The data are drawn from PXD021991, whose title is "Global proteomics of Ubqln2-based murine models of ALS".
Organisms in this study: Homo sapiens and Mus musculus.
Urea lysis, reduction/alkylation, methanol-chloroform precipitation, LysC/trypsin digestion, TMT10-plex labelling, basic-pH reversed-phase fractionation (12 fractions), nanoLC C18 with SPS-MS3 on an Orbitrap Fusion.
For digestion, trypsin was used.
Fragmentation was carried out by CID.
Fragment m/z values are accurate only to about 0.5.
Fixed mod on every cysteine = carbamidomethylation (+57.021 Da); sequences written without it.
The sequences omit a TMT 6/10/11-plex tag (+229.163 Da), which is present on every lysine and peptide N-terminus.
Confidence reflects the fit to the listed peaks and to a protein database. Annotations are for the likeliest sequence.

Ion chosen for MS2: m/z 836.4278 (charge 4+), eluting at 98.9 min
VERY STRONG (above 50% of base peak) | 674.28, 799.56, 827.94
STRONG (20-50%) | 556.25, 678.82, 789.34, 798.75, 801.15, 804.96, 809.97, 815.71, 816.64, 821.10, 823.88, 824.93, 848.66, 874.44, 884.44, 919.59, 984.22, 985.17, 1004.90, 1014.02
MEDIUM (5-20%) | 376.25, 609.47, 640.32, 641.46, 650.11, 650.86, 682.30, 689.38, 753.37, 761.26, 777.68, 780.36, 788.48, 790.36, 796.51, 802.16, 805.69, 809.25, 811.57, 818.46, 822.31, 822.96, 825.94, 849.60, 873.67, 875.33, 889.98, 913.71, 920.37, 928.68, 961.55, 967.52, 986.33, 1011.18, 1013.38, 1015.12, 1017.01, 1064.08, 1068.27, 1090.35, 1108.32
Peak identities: y1 = 376.25, b14++ = 789.34, y14++ = 848.66, y15++ = 884.44, y16++ = 919.59, y17++ = 985.17, y18++ = 1014.02, y19++ = 1064.08
Peptide: SPPVAM[Oxidation]ETASTGMAAVPDALDHSPSSTLK (prob. 80%); else SPPVAMETASTGM[Oxidation]AAVPDALDHSPSSTLK (prob. 10%)
The fragments leave the site open.
Protein: Reticulon-1 (Rtn1, Q8K0T0)
Measured neutral mass: 3341.682 Da